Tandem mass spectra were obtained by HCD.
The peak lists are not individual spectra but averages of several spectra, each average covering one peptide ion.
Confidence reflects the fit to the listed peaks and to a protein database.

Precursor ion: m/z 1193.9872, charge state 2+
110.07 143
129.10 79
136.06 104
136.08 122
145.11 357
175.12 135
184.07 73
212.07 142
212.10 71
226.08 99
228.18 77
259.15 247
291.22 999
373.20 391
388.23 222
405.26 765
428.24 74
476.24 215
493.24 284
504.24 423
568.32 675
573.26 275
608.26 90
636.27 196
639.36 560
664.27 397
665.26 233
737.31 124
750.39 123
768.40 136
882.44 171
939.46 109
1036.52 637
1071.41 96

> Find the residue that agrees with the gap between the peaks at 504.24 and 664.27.
gap=160.03; residue=cysteine (C) with carbamidomethylation; residue mass=160.03

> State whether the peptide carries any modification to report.
Modified: yes (an iTRAQ 4-plex tag on the N-terminus, carbamidomethylation on C4, phosphorylation on S9 and an iTRAQ 4-plex tag on K17).

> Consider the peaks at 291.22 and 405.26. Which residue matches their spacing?
Gap of 114.04 observed, consistent with residue mass 114.04 for asparagine (N).

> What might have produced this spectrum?
#1 (itraq4)-NNMC(cam)YENNS(ph)PGNEAYNK(itraq4)	95%

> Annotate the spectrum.
imm Y at 136.08 | cleaved tag at 145.11 | b1 at 259.15 | y1 at 291.22 | b2 at 373.20 | y2-NH3 at 388.23 | y2 at 405.26 | a3 at 476.24 | b3 at 504.24 | y3 at 568.32 | a4 at 636.27 | y4 at 639.36 | b4 at 664.27 | b4 isotope at 665.26 | y5-H2O at 750.39 | y5 at 768.40 | y6 at 882.44 | y7 at 939.46 | y8 at 1036.52

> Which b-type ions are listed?
b1, b2, b3 and b4.

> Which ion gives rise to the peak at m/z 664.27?
The signal at m/z 664.27 is annotated b4: the first 4 residues (NNMC), charge 1+.